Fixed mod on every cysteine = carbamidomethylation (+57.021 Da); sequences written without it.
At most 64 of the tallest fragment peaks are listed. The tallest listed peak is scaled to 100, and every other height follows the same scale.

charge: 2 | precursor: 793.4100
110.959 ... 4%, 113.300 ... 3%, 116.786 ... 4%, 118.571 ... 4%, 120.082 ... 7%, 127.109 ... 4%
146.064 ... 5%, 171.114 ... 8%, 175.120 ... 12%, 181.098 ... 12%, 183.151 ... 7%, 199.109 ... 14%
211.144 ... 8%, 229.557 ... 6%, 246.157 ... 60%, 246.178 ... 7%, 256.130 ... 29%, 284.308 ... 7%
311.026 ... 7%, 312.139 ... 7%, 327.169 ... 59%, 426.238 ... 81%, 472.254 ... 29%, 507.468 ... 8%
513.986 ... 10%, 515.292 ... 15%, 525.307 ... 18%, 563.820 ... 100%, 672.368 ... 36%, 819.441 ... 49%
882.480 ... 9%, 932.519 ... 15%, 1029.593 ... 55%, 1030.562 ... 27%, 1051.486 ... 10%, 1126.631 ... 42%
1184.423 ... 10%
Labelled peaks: y1 (175.120) | y2 (246.157) | y4 (472.254) | y6 (672.368) | y7 (819.441) | y8 (932.519) | y9^2+ (515.292) | y10 (1126.631) | y10^2+ (563.820) | internal PT-CO (171.114) | internal PT-H2O (181.098) | internal PL-CO (183.151) | internal PT (199.109) | internal PL (211.144) | Imm-F (120.082)
Match: (+43.01)-MSPTPPLFSLPEAR (0.99)
Modifications: carbamylation on the N-terminus | Elemental formula: C71H112N18O21S | Calculated monoisotopic mass: 1584.7970 Da | Matched intensity: 53% | Protein: THO complex subunit 1 (THOC1, Q96FV9) | Organism: Homo sapiens | Measured neutral mass: 1584.805 Da | Stretches of unproven order: M1-T4, S9-L10, P11-E12

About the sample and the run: The biological material was derived from Homo sapiens. The sample was digested using trypsin. Fragmentation: HCD.